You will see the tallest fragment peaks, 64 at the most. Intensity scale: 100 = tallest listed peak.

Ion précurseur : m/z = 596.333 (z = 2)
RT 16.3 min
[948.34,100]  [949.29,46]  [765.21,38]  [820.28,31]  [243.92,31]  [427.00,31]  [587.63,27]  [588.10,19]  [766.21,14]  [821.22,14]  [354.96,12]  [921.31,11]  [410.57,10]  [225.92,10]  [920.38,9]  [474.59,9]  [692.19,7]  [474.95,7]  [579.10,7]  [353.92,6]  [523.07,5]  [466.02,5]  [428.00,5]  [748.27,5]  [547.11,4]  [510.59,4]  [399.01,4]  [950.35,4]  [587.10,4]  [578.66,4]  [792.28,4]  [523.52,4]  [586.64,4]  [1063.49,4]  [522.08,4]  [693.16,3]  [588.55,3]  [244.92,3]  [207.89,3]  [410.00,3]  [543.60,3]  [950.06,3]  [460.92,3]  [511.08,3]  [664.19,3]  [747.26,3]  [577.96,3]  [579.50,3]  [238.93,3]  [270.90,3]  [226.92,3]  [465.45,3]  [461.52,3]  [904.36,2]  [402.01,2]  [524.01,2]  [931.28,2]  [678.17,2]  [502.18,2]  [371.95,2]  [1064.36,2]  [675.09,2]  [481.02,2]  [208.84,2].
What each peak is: 243.92 is y2, 371.95 is y3, 765.21 is y7, 921.31 is y8, 510.59 is y9(2+), 270.90 is b3, 427.00 is b4, 692.19 is b7, 820.28 is b8, 410.57 is b8(2+), 948.34 is b9, 474.59 is b9(2+), 225.92 is y2-H2O, 354.96 is y3-NH3, 747.26 is y7-H2O, 748.27 is y7-NH3, 904.36 is y8-NH3, 410.00 is b4-NH3, 675.09 is b7-NH3, 931.28 is b9-NH3, 399.01 is a4, 664.19 is a7, 792.28 is a8, 920.38 is a9, 587.10 is precursor-H2O(2+), 588.10 is precursor-NH3(2+), 428.00 is b4 M+1, 693.16 is b7 M+1, 766.21 is y7 M+1, 821.22 is b8 M+1, 949.29 is b9 M+1
Candidate: GNVRPPAQQPK
Chance of being right: 99%
Chemical formula: C51H86N18O15
Bonds covered: 6 of 10
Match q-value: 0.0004

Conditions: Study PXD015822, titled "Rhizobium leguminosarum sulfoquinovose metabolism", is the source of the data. The sample is from Rhizobium cf. leguminosarum. Experimental condition: material: whole cell lysate; treatment: sulfoquinovose. The peptides result from digestion with trypsin. Instrument used: LTQ Orbitrap Elite. Fragmentation used: CID. MS2 resolution: low (0.5 m/z tolerance).